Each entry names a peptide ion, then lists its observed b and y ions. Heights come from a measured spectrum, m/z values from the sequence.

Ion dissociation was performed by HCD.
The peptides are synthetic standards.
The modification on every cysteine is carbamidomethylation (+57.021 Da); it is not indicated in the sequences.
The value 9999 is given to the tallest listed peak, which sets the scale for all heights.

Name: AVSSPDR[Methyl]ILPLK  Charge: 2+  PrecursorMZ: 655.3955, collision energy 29
147.113|2800 y1
171.113|1500 b2
258.145|300 b3
357.250|6000 y3
470.334|300 y4
477.274|400 b9 2+
483.311|400 y8 2+
525.801|1400 b10 2+
526.827|800 y9 2+
557.257|200 b6
570.343|3200 y10 2+
619.877|500 y11 2+
753.535|700 y6
840.457|500 b8
953.541|9999 b9
965.614|2400 y8
1052.646|500 y9
1139.678|3999 y10
1163.678|3601 b11

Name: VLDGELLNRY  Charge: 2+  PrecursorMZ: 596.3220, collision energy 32
213.160|1500 b2
328.187|500 b3
338.182|200 y2
452.225|1100 y3
514.251|200 b5
565.309|1700 y4
678.393|2500 y5
807.436|600 y6
864.457|3798 y7
979.484|9999 y8
1092.568|1300 y9

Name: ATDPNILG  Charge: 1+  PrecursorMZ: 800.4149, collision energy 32
288.119|900 b3
385.172|400 b4
499.215|4499 b5
513.303|3401 y5
612.299|9999 b6
725.383|2199 b7

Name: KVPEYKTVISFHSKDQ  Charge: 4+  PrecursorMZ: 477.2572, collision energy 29
147.076|1711 y1
228.171|1185 b2
262.103|658 y2
307.648|2106 y5 2+
381.182|658 y6 2+
424.698|921 y7 2+
430.566|527 y11 3+
454.266|658 b4
481.241|2370 y8 2+
484.921|1711 y12 3+
530.775|1053 y9 2+
560.286|9999 y14 3+
581.299|2763 y10 2+
593.309|1711 y15 3+
614.289|1447 y5
617.329|395 b5
645.346|658 y11 2+
726.878|790 y12 2+
745.424|263 b6
761.358|395 y6
791.399|263 y13 2+
839.925|132 y14 2+
848.390|1053 y7
961.474|527 y8
1161.590|132 y10

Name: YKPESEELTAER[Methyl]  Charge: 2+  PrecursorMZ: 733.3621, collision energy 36
189.135|1600 y1
292.166|1000 b2
389.214|500 y3
490.262|1200 y4
587.783|1899 y10 2+
603.346|1500 y5
651.830|900 y11 2+
732.389|1500 y6
861.431|700 y7
948.463|4499 y8
1077.506|1700 y9
1174.559|9999 y10

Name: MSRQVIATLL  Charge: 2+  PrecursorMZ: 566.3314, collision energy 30
132.102|1999 y1
245.186|6298 y2
301.658|1000 b5 2+
346.234|700 y3
358.200|2300 b6 2+
375.181|200 b3
393.718|1100 b7 2+
417.271|300 y4
444.242|3300 b8 2+
500.784|700 b9 2+
503.239|500 b4
602.308|2900 b5
715.392|5000 b6
786.429|4399 b7
887.477|9999 b8
913.583|200 y8
1000.561|1899 b9

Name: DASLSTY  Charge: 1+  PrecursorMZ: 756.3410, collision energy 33
182.081|1489 y1
187.071|3723 b2
274.103|9999 b3
283.129|2234 y2
370.161|745 y3
387.187|851 b4
474.219|958 b5

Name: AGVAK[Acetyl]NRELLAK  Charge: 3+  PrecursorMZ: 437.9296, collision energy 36
129.066|3300 b2
147.113|9901 y1
218.150|9999 y2
228.134|2400 b3
331.234|2400 y3
422.256|600 y7 2+
444.318|1100 y4
507.309|1899 y8 2+
542.827|9101 y9 2+
592.362|1100 y10 2+
620.872|1899 y11 2+
729.462|400 y6
843.505|2500 y7
1013.610|1200 y8
1084.647|2500 y9
1094.632|1800 b10